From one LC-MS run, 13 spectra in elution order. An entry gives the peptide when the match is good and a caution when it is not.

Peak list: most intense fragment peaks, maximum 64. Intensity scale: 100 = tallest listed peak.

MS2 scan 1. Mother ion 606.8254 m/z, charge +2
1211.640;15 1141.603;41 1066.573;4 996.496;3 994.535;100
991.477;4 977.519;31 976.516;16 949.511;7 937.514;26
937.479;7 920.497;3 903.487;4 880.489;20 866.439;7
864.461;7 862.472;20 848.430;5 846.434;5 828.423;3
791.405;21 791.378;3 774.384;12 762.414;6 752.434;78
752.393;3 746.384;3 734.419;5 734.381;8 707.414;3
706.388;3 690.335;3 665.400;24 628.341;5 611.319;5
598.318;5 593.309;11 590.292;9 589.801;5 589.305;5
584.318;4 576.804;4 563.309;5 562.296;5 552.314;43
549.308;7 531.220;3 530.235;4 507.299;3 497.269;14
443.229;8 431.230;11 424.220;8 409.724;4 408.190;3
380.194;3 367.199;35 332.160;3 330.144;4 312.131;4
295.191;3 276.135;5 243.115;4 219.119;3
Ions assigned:
| m/z | ion |
|---|---|
| 276.135 | b3+ |
| 330.144 | GGQS internal |
| 367.199 | y3+ |
| 530.235 | b6-H2O+ |
| 531.220 | b6-NH3+ |
| 549.308 | SLK[Carbamidomethyl]Y internal |
| 552.314 | y4+ |
| 562.296 | y10-H2O++ |
| 665.400 | y5+ |
| 734.419 | y6-H2O+ |
| 752.434 | y6+ |
| 880.489 | y7+ |
| 937.514 | y8+ |
| 976.516 | y9-H2O+ |
| 994.535 | y9+ |
| 1141.603 | y10+ |
Best hit: AFGGQSLK[Carbamidomethyl]YGK
Assignment confidence: 70%

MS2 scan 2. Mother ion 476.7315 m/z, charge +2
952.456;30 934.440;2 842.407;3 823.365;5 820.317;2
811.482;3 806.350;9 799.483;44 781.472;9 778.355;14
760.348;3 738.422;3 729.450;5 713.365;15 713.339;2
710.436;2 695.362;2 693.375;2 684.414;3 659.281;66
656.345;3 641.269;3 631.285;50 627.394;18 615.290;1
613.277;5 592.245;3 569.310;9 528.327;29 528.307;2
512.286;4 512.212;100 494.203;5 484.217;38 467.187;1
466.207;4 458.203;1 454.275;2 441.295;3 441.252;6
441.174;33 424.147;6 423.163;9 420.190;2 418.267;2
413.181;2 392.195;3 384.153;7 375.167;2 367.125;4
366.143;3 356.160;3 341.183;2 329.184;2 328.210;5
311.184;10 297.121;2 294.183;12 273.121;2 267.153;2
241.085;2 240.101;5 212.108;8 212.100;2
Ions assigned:
| m/z | ion |
|---|---|
| 240.101 | b2+ |
| 273.121 | GSGA internal |
| 294.183 | y2+ |
| 297.121 | b3+ |
| 356.160 | a4+ |
| 366.143 | b4-H2O+ |
| 367.125 | b4-NH3+ |
| 384.153 | b4+ |
| 413.181 | a5+ |
| 423.163 | b5-H2O+ |
| 424.147 | b5-NH3+ |
| 441.174 | b5+ |
| 441.252 | y3+ |
| 484.217 | a6+ |
| 494.203 | b6-H2O+ |
| 512.212 | b6+ |
| 512.286 | y4+ |
| 569.310 | y5+ |
| 631.285 | a7+ |
| 641.269 | b7-H2O+ |
| 656.345 | y6+ |
| 659.281 | b7+ |
| 713.365 | y7+ |
| 778.355 | a8+ |
| 806.350 | b8+ |
| 952.456 | precursor+ |
Best hit: QE[Dehydrated]GSGAFFK
Assignment confidence: 70%

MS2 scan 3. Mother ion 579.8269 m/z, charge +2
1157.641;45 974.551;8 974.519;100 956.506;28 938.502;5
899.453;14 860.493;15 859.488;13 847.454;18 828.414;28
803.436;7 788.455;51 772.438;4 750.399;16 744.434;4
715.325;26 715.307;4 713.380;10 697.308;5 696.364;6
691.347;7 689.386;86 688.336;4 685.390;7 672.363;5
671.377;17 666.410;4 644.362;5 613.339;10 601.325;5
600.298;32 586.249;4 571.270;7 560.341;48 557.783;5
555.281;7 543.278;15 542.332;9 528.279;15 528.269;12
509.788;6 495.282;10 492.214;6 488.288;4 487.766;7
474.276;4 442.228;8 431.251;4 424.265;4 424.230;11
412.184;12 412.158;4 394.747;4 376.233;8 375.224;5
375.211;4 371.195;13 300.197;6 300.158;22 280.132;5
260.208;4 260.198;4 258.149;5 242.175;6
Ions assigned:
| m/z | ion |
|---|---|
| 260.198 | y2+ |
| 300.158 | b3+ |
| 371.195 | b4+ |
| 375.224 | y3+ |
| 487.766 | y8++ |
| 542.332 | y4-H2O+ |
| 543.278 | EK[Carbamidomethyl]DL internal |
| 560.341 | y4+ |
| 671.377 | y5-H2O+ |
| 672.363 | y5-NH3+ |
| 689.386 | y5+ |
| 788.455 | y6+ |
| 859.488 | y7+ |
| 899.453 | b8+ |
| 956.506 | y8-H2O+ |
| 974.519 | y8+ |
Best hit: ALDAVEK[Carbamidomethyl]DLK
Assignment confidence: 65%
Not ruled out: ALDAVEKD[Carbamidomethyl]LK, 5%

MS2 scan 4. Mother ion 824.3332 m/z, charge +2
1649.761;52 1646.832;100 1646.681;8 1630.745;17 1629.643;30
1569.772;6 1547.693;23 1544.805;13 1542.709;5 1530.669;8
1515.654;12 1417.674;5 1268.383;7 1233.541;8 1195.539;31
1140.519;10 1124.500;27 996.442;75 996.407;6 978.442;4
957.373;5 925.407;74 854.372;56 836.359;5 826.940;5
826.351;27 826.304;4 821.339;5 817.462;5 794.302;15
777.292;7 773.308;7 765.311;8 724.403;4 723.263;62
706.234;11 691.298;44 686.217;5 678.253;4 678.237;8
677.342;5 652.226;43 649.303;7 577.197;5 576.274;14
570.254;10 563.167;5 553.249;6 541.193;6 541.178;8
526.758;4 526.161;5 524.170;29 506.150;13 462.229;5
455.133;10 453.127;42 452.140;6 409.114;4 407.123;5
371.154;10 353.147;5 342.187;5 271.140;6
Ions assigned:
| m/z | ion |
|---|---|
| 271.140 | AQA internal |
| 453.127 | b4+ |
| 462.229 | y4+ |
| 506.150 | b5-H2O+ |
| 524.170 | b5+ |
| 576.274 | y5+ |
| 652.226 | b6+ |
| 691.298 | y6+ |
| 706.234 | b7-NH3+ |
| 723.263 | b7+ |
| 794.302 | b8+ |
| 836.359 | y7-H2O+ |
| 854.372 | y7+ |
| 925.407 | y8+ |
| 957.373 | b9+ |
| 978.442 | y9-H2O+ |
| 996.442 | y9+ |
| 1124.500 | y10+ |
| 1195.539 | y11+ |
Best hit: AEC[Trioxidation]TAQAAYDNTEGR
Assignment confidence: 85%

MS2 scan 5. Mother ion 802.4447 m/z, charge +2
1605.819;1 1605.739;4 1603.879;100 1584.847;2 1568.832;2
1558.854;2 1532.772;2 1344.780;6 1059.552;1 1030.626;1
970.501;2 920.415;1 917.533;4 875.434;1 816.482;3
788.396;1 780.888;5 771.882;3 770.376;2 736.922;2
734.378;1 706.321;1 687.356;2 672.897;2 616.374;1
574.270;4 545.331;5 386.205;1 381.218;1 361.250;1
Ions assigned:
| m/z | ion |
|---|---|
| 361.250 | y3+ |
| 545.331 | y5+ |
| 574.270 | b4+ |
| 616.374 | y6+ |
| 672.897 | y12++ |
| 687.356 | b5+ |
| 736.922 | y13++ |
| 770.376 | b6-H2O+ |
| 788.396 | b6+ |
| 816.482 | y8+ |
| 875.434 | b7+ |
| 917.533 | y9+ |
| 970.501 | b8-H2O+ |
| 1030.626 | y10+ |
| 1059.552 | b9+ |
| 1344.780 | y12+ |
| 1603.879 | precursor+ |
Best hit: MQKE[Carbamidomethyl]ITSLAPSTIK
Assignment confidence: 40%
Not ruled out: MQK[Carbamidomethyl]EITSLAPSTIK, 35%

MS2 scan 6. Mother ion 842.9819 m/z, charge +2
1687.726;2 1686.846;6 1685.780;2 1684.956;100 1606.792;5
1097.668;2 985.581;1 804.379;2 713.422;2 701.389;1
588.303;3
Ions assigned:
| m/z | ion |
|---|---|
| 588.303 | y6+ |
| 701.389 | y7+ |
| 713.422 | b7+ |
| 1097.668 | b11+ |
| 1684.956 | precursor+ |
Best hit: ATKGE[Methyl]LVTVALPGGETK
Assignment confidence: 25%
Not ruled out: ATK[Methyl]GELVTVALPGGETK, 15%

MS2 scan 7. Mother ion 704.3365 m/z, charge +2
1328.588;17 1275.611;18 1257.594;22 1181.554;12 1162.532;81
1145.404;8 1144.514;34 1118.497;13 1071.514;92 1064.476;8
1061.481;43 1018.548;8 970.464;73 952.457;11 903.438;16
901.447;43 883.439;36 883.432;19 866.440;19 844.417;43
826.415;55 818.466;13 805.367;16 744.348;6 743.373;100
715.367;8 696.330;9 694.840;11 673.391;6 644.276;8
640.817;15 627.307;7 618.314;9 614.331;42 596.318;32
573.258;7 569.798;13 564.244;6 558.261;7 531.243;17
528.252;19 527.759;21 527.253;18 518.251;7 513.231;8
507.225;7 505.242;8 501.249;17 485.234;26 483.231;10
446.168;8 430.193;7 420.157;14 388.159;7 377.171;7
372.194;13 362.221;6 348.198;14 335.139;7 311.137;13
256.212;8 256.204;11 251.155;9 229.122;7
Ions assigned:
| m/z | ion |
|---|---|
| 229.122 | y2-NH3+ |
| 251.155 | b2+ |
| 372.194 | b6++ |
| 420.157 | TGC[Carbamidomethyl]T internal |
| 483.231 | b4-H2O+ |
| 501.249 | b4+ |
| 507.225 | y4+ |
| 531.243 | b9++ |
| 564.244 | y5+ |
| 596.318 | b5-H2O+ |
| 614.331 | b5+ |
| 743.373 | b6+ |
| 826.415 | b7-H2O+ |
| 844.417 | b7+ |
| 883.432 | b8-H2O+ |
| 901.447 | b8+ |
| 1061.481 | b9+ |
| 1144.514 | b10-H2O+ |
| 1162.532 | b10+ |
| 1257.594 | b11-H2O+ |
| 1275.611 | b11+ |
Best hit: HLYSLETGC[Carbamidomethyl]TIN
Assignment confidence: 99%

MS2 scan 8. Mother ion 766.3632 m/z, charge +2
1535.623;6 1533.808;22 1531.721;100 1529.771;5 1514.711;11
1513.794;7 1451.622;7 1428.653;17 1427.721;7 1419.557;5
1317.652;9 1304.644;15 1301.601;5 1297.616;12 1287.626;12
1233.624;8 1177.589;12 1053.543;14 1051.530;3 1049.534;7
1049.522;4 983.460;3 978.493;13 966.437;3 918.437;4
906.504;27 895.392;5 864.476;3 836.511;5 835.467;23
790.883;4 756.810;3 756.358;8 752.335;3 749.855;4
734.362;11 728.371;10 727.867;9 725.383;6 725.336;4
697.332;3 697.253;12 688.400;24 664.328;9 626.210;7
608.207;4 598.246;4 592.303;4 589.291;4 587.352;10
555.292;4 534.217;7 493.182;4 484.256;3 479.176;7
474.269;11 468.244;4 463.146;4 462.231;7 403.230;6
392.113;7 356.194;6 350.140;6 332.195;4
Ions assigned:
| m/z | ion |
|---|---|
| 332.195 | y3+ |
| 350.140 | b3+ |
| 392.113 | DEM[Oxidation] internal |
| 403.230 | y4+ |
| 474.269 | y5+ |
| 479.176 | b4+ |
| 587.352 | y6+ |
| 608.207 | b5-H2O+ |
| 626.210 | b5+ |
| 688.400 | y7+ |
| 697.253 | b6+ |
| 734.362 | precursor-CH4SO++ |
| 835.467 | y8+ |
| 906.504 | y9+ |
| 1053.543 | y10+ |
| 1297.616 | y12+ |
| 1304.644 | y13-CH4SO+ |
| 1531.721 | precursor+ |
Best hit: YADEM[Oxidation]AFTLAAANK
Assignment confidence: 99%

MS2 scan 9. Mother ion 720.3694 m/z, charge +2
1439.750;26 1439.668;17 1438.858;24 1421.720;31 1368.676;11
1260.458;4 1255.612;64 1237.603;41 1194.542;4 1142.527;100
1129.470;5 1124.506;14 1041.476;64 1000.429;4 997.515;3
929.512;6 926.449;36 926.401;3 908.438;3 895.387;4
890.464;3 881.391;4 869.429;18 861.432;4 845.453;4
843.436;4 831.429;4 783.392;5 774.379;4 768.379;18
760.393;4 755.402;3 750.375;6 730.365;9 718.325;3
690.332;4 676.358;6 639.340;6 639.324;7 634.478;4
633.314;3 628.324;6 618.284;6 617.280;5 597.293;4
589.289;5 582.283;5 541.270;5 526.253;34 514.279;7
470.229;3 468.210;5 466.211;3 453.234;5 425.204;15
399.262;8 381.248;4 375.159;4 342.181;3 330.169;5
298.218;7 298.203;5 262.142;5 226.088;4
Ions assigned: -
Best hit: no reliable match

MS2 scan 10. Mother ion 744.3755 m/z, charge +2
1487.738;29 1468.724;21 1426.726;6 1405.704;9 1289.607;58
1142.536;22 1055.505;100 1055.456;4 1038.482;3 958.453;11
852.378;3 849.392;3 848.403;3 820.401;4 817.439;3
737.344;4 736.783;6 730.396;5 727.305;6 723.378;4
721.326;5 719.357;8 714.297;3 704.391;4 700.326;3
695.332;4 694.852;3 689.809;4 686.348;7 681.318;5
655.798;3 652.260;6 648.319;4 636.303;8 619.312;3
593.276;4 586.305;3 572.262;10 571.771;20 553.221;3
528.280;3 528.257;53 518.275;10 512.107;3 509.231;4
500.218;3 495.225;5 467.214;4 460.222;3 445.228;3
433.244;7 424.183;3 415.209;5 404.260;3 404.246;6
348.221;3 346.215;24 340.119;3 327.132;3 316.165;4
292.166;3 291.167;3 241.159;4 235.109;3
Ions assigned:
| m/z | ion |
|---|---|
| 235.109 | FS internal |
| 291.167 | y3+ |
| 346.215 | b3+ |
| 404.246 | y4+ |
| 424.183 | SPQE[Dehydrated] internal |
| 433.244 | b4+ |
| 460.222 | FSPQ internal |
| 528.257 | y10++ |
| 571.771 | y11++ |
| 636.303 | y12-H2O++ |
| 648.319 | y6+ |
| 652.260 | PQE[Dehydrated]AED internal |
| 694.852 | y13++ |
| 719.357 | y7+ |
| 958.453 | y9+ |
| 1038.482 | y10-NH3+ |
| 1055.505 | y10+ |
| 1142.536 | y11+ |
| 1289.607 | y12+ |
| 1487.738 | precursor+ |
Best hit: VVFSPQE[Dehydrated]AEDISGK
Assignment confidence: 60%

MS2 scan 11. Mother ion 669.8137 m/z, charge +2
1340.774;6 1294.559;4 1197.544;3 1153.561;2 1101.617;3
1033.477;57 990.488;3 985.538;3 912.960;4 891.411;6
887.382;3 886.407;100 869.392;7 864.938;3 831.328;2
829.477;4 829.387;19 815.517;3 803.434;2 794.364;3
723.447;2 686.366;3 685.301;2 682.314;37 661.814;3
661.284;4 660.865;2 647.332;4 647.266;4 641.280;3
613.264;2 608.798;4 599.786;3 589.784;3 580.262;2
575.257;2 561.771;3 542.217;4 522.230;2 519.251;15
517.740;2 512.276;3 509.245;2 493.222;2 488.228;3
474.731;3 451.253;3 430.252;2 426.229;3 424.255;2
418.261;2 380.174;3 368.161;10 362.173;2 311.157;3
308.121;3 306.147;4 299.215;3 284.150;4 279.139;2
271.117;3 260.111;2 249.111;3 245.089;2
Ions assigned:
| m/z | ion |
|---|---|
| 306.147 | b3+ |
| 368.161 | YFG internal |
| 519.251 | y4+ |
| 682.314 | y5+ |
| 829.387 | y6+ |
| 869.392 | y7-NH3+ |
| 886.407 | y7+ |
| 1033.477 | y8+ |
Best hit: AAYFGFYD[Carbamidomethyl]TAR
Assignment confidence: 70%

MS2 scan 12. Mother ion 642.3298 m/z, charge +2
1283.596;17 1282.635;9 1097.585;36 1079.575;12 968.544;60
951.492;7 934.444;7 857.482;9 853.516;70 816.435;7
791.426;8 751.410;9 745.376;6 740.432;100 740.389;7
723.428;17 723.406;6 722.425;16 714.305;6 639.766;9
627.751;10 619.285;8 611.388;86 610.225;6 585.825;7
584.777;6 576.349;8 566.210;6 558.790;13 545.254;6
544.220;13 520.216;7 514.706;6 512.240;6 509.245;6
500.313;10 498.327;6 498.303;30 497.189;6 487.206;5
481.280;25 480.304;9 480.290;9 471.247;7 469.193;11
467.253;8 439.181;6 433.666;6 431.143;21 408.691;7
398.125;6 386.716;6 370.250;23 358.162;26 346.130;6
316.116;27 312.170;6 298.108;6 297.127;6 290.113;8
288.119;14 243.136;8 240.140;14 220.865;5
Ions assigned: -
Best hit: unknown

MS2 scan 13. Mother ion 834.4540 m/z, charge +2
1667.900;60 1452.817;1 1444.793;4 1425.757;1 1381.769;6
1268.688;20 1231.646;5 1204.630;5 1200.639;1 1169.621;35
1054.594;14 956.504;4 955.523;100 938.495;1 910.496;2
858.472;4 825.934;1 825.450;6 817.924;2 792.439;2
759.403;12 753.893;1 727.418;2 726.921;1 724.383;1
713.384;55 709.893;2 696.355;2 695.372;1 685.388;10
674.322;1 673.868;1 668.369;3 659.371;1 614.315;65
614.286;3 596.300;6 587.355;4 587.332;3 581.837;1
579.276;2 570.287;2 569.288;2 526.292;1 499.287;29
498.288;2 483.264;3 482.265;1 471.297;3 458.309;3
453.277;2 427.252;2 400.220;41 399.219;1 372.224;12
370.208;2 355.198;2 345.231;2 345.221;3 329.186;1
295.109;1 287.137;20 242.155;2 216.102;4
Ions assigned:
| m/z | ion |
|---|---|
| 216.102 | b2+ |
| 287.137 | b3+ |
| 345.221 | y3+ |
| 372.224 | a4+ |
| 400.220 | b4+ |
| 458.309 | y4+ |
| 471.297 | a5+ |
| 499.287 | b5+ |
| 587.355 | y5+ |
| 596.300 | b6-H2O+ |
| 614.315 | b6+ |
| 685.388 | a7+ |
| 695.372 | b7-H2O+ |
| 713.384 | b7+ |
| 759.403 | y7+ |
| 825.450 | precursor-H2O++ |
| 825.934 | precursor-NH3++ |
| 858.472 | y8+ |
| 938.495 | y9-NH3+ |
| 955.523 | y9+ |
| 1054.594 | y10+ |
| 1169.621 | y11+ |
| 1268.688 | y12+ |
| 1381.769 | y13+ |
| 1452.817 | y14+ |
| 1667.900 | precursor+ |
Best hit: [Carbamidomethyl]-TGAIVDVPVGDELLGR
Assignment confidence: 35%
Not ruled out: [Carbamidomethyl]-TGAIVDVPVGDEILGR, 35%

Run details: The protease here was trypsin. Acquired on timsTOF Pro.